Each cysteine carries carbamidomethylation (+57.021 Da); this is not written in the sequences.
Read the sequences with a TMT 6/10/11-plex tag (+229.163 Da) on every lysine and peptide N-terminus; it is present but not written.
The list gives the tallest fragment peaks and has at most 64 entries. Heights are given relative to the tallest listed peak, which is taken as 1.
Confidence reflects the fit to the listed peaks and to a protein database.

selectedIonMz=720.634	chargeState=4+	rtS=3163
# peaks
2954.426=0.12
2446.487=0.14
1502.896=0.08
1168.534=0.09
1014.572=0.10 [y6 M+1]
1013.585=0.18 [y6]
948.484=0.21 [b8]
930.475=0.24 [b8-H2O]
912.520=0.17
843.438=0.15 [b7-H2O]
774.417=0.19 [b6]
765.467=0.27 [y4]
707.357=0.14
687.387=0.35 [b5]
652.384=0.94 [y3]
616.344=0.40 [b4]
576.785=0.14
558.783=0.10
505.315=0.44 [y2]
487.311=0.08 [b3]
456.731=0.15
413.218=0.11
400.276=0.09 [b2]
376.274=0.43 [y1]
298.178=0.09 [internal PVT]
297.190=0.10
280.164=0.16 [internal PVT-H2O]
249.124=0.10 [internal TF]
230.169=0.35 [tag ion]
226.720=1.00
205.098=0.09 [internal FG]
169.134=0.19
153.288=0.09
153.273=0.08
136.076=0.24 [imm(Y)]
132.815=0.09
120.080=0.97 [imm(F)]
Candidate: AVSEASSSFGAGYVAGPVTFIFEK
Est. probability: 0.99
Modifications: only the fixed ones; Formula: C128[13C]8H205N27[15N]2O39; Calculated mass: 2878.5159 Da; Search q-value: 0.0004; Residues whose order the peaks leave open: A1-V2, F9-V18, T19-F20

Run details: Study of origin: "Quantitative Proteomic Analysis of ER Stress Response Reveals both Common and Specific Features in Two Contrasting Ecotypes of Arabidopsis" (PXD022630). The sample is from Arabidopsis thaliana. Enzymatic digestion was performed using trypsin. The instrument was Q Exactive, and the fragmentation method was HCD.